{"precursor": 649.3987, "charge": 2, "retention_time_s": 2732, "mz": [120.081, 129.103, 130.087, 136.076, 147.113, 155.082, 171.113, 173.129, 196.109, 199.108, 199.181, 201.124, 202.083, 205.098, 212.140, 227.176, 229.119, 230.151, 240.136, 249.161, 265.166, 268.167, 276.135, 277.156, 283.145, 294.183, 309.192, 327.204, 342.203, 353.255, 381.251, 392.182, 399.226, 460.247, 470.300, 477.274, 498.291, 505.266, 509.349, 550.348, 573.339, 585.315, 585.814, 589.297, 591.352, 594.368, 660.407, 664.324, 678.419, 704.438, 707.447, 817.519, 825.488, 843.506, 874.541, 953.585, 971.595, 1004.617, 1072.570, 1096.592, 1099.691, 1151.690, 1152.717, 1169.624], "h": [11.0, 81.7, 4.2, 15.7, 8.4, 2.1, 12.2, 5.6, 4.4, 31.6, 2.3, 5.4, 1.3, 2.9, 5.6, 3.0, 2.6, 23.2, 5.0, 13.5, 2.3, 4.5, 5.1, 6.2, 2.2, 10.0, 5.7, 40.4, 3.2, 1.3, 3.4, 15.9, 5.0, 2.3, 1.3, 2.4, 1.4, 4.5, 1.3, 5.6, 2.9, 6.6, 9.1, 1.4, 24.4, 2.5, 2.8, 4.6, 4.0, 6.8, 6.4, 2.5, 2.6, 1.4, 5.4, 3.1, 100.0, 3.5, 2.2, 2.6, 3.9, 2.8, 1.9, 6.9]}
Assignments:
147.113 → y1
294.183 → y2
591.352 → y5
704.438 → y6
817.519 → y7
874.541 → y8
971.595 → y9
1099.691 → y10
550.348 → y10++
199.108 → b2
327.204 → b3
594.368 → b6
707.447 → b7
1004.617 → b10
1151.690 → b11
129.103 → y1-H2O
130.087 → y1-NH3
277.156 → y2-NH3
477.274 → y4-NH3
573.339 → y5-H2O
953.585 → y9-H2O
309.192 → b3-H2O
171.113 → a2
155.082 → internal PG
173.129 → internal SL-CO
199.181 → internal LL-CO
201.124 → internal SL
212.140 → internal TK-H2O
227.176 → internal LL
230.151 → internal TK
268.167 → internal PGL
381.251 → internal PGLL
120.081 → imm F
Candidate: PTKPGLLPSLFK
Estimated probability: 99%
Modified residues: none | Molecular formula: C63H104N14O15 | Theoretical neutral mass: 1296.7806 Da | Share of listed intensity explained: 76% | Bond coverage: 8 of 11 | Protein's organism: Homo sapiens | Neutral mass: 1296.783 Da | Order taken from the database: P1-T2, P8-L10

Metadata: The sample was taken from Homo sapiens. For digestion, trypsin was used. Peptide fragmentation: HCD.